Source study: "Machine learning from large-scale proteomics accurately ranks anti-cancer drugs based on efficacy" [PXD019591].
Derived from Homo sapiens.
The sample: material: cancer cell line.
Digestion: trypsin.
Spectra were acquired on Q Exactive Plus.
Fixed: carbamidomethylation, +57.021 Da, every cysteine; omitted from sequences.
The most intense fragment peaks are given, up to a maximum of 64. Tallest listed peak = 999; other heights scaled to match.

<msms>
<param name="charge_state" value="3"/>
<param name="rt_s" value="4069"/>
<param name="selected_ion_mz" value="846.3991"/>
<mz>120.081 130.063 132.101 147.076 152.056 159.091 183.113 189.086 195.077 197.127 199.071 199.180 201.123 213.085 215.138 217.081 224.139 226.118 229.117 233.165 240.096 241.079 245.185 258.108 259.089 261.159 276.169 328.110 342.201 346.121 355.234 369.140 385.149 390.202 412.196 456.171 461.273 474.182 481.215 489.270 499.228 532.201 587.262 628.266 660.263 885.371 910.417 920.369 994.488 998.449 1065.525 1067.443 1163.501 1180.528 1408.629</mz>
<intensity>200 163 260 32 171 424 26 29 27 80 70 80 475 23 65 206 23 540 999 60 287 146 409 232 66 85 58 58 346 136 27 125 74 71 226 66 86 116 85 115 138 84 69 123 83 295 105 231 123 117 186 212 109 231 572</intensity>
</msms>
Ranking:
#1 VELFFKDDANNDPQWSEEQLI (probable)
Modifications: none
Chemical formula: C114H165N27O39
Calculated mass: 2536.1758 Da
Precursor error: -0.1 ppm
Bonds covered: 9 of 20
From protein: Bifunctional phosphoribosylaminoimidazole carboxylase/phosphoribosylaminoimidazole succinocarboxamide synthetase (PAICS, P22234)
Cleavage: one end was not made by the enzyme
Peak labels: y1+ 132.10, y2+ 245.19, b2+ 229.12, b3+ 342.20, b4+ 489.27, b8+ 994.49, b9+ 1065.53, b12+ 1408.63, b15++ 910.42, y3-H2O+ 355.23, a2+ 201.12, a4+ 461.27, int. SE-CO 189.09, int. SE-H2O 199.07, int. DP 213.09, int. SE 217.08, int. PQ 226.12, int. LF-CO 233.17, int. EQ-H2O 240.10, int. EQ 258.11, int. LF 261.16, int. FK 276.17, int. SEE-H2O 328.11, int. SEE 346.12, int. ELF 390.20, int. PQW 412.20, int. SEEQ 474.18, int. PQWS 499.23, int. WSEE 532.20, int. PQWSE 628.27, immonium F 120.08, immonium W 159.09